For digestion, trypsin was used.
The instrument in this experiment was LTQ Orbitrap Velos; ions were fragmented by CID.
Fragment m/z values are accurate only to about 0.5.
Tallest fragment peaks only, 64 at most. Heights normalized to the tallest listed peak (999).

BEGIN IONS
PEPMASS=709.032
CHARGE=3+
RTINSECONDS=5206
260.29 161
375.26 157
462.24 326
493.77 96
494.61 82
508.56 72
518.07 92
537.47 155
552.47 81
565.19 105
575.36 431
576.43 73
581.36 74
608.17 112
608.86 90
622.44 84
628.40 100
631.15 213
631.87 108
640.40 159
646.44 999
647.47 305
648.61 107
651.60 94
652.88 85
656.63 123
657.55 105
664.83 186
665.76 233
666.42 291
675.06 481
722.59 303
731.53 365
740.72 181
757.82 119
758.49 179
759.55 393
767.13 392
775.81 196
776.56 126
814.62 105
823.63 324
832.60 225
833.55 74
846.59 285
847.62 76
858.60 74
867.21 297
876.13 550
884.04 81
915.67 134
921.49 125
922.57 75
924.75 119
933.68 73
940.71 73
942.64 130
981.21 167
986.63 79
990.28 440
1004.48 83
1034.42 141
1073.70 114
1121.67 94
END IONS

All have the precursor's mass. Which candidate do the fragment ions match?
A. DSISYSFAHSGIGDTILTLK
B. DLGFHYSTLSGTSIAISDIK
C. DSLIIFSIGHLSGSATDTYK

Chosen: B (DLGFHYSTLSGTSIAISDIK).

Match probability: 99%
Annotated peaks: y6 (646.44), b17(2+) (876.13), b13-H2O(2+) (675.06), b19(2+) (990.28), y5 (575.36), y7 (759.55), b15-H2O(2+) (767.13), b14-H2O(2+) (731.53), y4 (462.24), b16-H2O(2+) (823.63), y6 iso1 (647.47), b17-H2O(2+) (867.21), y8 (846.59), b16(2+) (832.60), b15(2+) (775.81), b14(2+) (740.72), b19-H2O(2+) (981.21), y2 (260.29), b12(2+) (640.40), y3 (375.26), y11-H2O(2+) (537.47), b9 (1034.42), b8 (921.49), b18-H2O(2+) (924.75), y6-H2O (628.40), b10 (1121.67), b9(2+) (518.07), y10 (1004.48), b10-H2O(2+) (552.47), y10-H2O (986.63), y8 iso1 (847.62), b8 iso1 (922.57), b18(2+) (933.68), y5 iso1 (576.43)